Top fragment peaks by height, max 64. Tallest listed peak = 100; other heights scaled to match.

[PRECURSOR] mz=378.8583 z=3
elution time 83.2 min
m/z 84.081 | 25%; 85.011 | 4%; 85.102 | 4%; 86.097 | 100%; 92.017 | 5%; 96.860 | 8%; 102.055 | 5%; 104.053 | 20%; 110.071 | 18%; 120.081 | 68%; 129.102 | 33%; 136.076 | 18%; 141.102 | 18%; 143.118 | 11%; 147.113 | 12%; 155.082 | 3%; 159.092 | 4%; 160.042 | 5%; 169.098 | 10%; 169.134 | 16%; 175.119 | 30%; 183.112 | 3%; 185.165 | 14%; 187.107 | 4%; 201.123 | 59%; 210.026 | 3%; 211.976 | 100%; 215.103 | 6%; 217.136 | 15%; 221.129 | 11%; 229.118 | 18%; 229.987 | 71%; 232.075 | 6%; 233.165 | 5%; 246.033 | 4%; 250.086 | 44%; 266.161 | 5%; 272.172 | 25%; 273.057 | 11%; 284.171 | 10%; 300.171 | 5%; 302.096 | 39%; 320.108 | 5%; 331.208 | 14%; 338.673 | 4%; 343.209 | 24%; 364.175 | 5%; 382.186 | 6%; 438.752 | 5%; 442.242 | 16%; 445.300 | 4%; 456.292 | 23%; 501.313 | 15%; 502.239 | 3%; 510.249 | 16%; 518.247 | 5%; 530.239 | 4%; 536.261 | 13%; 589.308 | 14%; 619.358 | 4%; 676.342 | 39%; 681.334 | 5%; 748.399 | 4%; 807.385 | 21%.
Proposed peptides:
#1 VDLMSFSAHK (confident, 99%)
Calculated mass: 1133.5539 Da; Error: -0.8 ppm; Cleavages seen: 8 of 9; Observed mass: 1133.553 Da; Order not fixed by the main ion series: S7-A8
Peak identities:
84.081 → imm. K-NH3
86.097 → imm. L/I
104.053 → imm. M
110.071 → imm. H
120.081 → imm. F
129.102 → y1-H2O
147.113 → y1
187.107 → a2
215.103 → b2
266.161 → y2-H2O
284.171 → y2
338.673 → y6++
442.242 → y4
518.247 → y9++
589.308 → y5
676.342 → y6
807.385 → y7

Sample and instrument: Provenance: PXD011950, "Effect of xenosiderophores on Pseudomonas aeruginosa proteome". The material is from Pseudomonas aeruginosa PAO1. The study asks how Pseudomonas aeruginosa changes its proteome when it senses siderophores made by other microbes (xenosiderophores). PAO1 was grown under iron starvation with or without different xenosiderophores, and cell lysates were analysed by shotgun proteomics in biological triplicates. The sample: strain: PAO1; material: cell lysate; medium: iron-starvation medium. Cleaved with trypsin. Tandem mass spectra were obtained on Q Exactive.